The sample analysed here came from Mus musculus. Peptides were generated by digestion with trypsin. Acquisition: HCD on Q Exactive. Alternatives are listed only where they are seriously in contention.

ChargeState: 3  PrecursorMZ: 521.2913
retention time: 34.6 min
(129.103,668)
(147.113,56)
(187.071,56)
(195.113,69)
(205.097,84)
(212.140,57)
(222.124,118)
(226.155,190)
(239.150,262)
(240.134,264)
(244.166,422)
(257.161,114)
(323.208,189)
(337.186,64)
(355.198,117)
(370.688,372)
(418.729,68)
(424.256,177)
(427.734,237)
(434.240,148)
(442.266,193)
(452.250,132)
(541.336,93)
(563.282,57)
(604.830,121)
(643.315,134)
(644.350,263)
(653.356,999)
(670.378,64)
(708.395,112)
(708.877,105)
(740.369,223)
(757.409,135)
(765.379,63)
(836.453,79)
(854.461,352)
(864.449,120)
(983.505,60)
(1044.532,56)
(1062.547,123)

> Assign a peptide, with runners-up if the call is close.
KQPPKEPSEVPTPK
Certainty: 99%
Other candidates: nothing close

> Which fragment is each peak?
[(129.103, "y1-H2O"), (147.113, "y1"), (195.113, "int(PP)"), (226.155, "y2-H2O"), (239.150, "b2-H2O"), (240.134, "b2-NH3"), (244.166, "y2"), (257.161, "b2"), (323.208, "int(PPK)"), (337.186, "b3-NH3"), (355.198, "int(PKE)"), (418.729, "y8-H2O++"), (424.256, "y4-H2O"), (427.734, "y8++"), (434.240, "b4-NH3"), (442.266, "y4"), (452.250, "int(PPKE)"), (541.336, "y5"), (604.830, "y11++"), (644.350, "y12-H2O++"), (653.356, "y12++"), (670.378, "y6"), (708.877, "y13-NH3++"), (757.409, "y7"), (836.453, "y8-H2O"), (854.461, "y8"), (983.505, "y9")]

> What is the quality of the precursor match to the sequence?
The mass error is +0.6 ppm, as the calculated m/z is 521.2910.

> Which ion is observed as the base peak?
m/z 653.356 is identified as y12++, representing the last 12 residues (PPKEPSEVPTPK), charge 2+.

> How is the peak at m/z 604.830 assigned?
The peak at m/z 604.830 is the ion y11++, which here means the last 11 residues (PKEPSEVPTPK), charge 2+.